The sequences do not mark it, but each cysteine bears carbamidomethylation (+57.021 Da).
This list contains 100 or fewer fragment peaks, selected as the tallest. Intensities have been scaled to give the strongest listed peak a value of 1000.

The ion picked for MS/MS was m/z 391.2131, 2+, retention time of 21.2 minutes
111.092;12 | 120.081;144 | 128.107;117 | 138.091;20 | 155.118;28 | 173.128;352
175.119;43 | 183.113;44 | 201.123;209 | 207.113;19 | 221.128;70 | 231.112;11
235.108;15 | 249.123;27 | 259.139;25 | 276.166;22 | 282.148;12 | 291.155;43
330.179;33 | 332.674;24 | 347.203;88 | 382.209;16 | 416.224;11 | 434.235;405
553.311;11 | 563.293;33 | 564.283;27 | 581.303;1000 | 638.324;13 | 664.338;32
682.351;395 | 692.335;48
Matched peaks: 175.12 is y1 | 276.17 is y2 | 347.20 is y3 | 434.24 is y4 | 581.30 is y5 | 291.16 is y5++ | 682.35 is y6 | 201.12 is b2 | 259.14 is y2-NH3 | 416.22 is y4-H2O | 563.29 is y5-H2O | 564.28 is y5-NH3 | 282.15 is y5-H2O++ | 664.34 is y6-H2O | 332.67 is y6-H2O++ | 183.11 is b2-H2O | 330.18 is b3-H2O | 173.13 is a2 | 382.21 is p-H2O++ | 207.11 is internal FS-CO | 221.13 is internal TF-CO | 231.11 is internal TF-H2O | 235.11 is internal FS | 249.12 is internal TF | 120.08 is immonium F
Candidate peptides:
1) VTFSATR (99%)
Molecular formula: C34H56N10O11 | Mass error: -1.7 ppm | Intensity explained: 93% | Cleavages seen: 6 of 6

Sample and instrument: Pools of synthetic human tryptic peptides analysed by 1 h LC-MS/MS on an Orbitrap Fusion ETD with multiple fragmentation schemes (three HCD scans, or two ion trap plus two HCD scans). Fragmentation was carried out by HCD. Origin: chemical peptide synthesis.